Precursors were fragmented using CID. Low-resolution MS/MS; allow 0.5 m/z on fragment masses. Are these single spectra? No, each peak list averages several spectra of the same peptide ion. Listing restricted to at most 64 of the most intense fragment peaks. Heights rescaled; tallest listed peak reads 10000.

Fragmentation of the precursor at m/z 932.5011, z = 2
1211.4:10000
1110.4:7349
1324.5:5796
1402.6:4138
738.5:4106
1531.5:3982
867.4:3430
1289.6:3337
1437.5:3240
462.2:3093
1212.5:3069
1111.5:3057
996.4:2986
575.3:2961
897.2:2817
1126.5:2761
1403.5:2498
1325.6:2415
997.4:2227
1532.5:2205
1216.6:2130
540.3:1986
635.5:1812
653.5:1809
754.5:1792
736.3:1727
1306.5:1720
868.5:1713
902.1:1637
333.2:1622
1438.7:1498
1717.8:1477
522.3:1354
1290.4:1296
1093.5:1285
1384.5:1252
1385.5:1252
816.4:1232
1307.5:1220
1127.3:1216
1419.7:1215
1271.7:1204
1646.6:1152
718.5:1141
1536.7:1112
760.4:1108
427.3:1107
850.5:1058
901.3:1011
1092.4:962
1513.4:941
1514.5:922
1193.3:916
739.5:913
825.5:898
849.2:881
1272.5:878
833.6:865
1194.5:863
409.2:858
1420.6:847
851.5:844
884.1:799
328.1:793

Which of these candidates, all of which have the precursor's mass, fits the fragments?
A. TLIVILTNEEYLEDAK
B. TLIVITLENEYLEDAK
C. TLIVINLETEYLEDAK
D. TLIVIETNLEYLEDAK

Option A: TLIVILTNEEYLEDAK.

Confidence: high, 99%
Fragment ions: b3 at 328.1, y3 at 333.2, b4-H2O at 409.2, b4 at 427.3, y4 at 462.2, b5-H2O at 522.3, b5 at 540.3, y5 at 575.3, b6-H2O at 635.5, b6 at 653.5, b7-H2O at 736.3, y6 at 738.5, y6 M+1 at 739.5, b7 at 754.5, y14++ at 825.5, b8-H2O at 850.5, y7 at 867.4, y8 at 996.4, y9-H2O at 1092.4, y9 at 1110.4, y9 M+1 at 1111.5, b10 at 1126.5, b10 M+1 at 1127.3, y10 at 1211.4, y10 M+1 at 1212.5, b11-H2O at 1271.7, b11-H2O M+1 at 1272.5, b11 at 1289.6, b11 M+1 at 1290.4, y11-H2O at 1306.5, y11-H2O M+1 at 1307.5, y11 at 1324.5, y11 M+1 at 1325.6, b12 at 1402.6, b12 M+1 at 1403.5, y12-H2O at 1419.7, y12-H2O M+1 at 1420.6, y12 at 1437.5, y12 M+1 at 1438.7, b13 at 1531.5, b13 M+1 at 1532.5, y13 at 1536.7, b14 at 1646.6, b15 at 1717.8